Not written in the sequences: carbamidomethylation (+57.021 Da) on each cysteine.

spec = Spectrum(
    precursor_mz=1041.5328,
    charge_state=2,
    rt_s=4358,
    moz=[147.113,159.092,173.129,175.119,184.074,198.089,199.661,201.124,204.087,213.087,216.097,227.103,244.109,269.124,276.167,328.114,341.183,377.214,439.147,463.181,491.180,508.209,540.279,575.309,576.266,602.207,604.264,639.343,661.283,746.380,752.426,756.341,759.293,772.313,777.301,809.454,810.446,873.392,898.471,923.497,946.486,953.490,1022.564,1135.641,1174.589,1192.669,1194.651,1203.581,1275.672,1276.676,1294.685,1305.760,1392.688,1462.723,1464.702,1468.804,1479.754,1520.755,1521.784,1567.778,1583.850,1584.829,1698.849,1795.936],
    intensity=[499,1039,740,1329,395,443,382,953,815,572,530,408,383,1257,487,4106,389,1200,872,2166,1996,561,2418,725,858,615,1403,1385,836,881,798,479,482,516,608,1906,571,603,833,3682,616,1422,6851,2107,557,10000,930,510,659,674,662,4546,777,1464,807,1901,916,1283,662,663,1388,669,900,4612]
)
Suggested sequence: ASQPDDYLGIVNGLVYTTR [99%]
PTMs: none
Calculated monoisotopic mass: 2081.0429 Da
Precursor mass error: +3.9 ppm
Share of listed intensity explained: 69%
Measured neutral mass: 2081.051 Da
Peaks accounted for:
mz,ion
175.119,y1
198.089,internal-SQ-18
213.087,internal-PD
216.097,internal-SQ
269.124,b3-18
276.167,y2
328.114,internal-PDD
377.214,y3
491.180,internal-PDDY
540.279,y4
604.264,internal-PDDYL
639.343,y5
661.283,internal-PDDYLG
752.426,y6
759.293,b7-18
777.301,b7
809.454,y7
898.471,y16^2
923.497,y8
953.490,y17-18^2
1022.564,y9
1135.641,y10
1192.669,y11
1305.760,y12
1468.804,y13
1583.850,y14
1698.849,y15
1795.936,y16

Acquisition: Proteolysis was carried out with trypsin. Acquired with HCD fragmentation.